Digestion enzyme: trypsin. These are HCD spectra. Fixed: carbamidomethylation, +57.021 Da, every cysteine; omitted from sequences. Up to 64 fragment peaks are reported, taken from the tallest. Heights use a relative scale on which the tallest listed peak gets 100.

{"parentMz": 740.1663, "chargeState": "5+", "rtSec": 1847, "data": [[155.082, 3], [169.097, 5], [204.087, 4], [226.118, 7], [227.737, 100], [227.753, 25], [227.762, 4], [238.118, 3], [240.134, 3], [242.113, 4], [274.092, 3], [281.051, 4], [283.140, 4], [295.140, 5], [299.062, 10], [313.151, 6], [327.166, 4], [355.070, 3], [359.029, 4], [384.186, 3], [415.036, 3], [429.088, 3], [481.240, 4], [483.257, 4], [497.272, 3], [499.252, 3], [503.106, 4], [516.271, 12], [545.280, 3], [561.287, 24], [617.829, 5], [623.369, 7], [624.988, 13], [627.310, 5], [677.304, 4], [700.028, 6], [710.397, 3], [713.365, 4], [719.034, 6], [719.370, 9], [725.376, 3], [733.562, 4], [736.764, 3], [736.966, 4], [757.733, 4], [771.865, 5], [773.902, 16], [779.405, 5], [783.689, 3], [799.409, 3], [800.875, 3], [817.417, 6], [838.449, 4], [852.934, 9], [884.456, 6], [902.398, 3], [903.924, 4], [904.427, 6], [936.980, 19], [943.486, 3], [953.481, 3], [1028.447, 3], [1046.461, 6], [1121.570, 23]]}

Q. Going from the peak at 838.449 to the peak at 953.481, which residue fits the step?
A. The residue mass of aspartate (D) is 115.027, which matches the gap of 115.032.

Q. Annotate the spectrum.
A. [(561.287, "y10++"), (1121.570, "y10"), (936.980, "y18++"), (773.902, "y14++"), (624.988, "y18+++"), (516.271, "y14+++"), (719.370, "y21+++ 13C"), (852.934, "y16++"), (226.118, "internal PQ"), (623.369, "y5"), (1046.461, "b11"), (313.151, "internal PSQ"), (719.034, "y21+++"), (817.417, "y15++"), (700.028, "y20+++"), (884.456, "y26+++"), (169.097, "internal PA"), (627.310, "b7"), (295.140, "internal PSQ-H2O"), (617.829, "y11++"), (838.449, "y7"), (736.966, "p-NH3^5 13C"), (327.166, "internal PAAS"), (283.140, "internal GPQ"), (242.113, "b3"), (481.240, "b6-H2O"), (483.257, "internal PGSIQ"), (499.252, "b6"), (799.409, "y23+++"), (155.082, "internal PG"), (545.280, "y15+++"), (736.764, "p-NH3^5"), (384.186, "internal PGTQ"), (953.481, "y8"), (240.134, "internal PAA"), (725.376, "y13++"), (710.397, "y6"), (497.272, "internal PGTQL"), (1028.447, "b11-H2O")]

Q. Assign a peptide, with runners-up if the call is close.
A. GSPGSIQGTTCPGTQLGPQPAASPSQLPADQSPHTLR
Probability: 0.99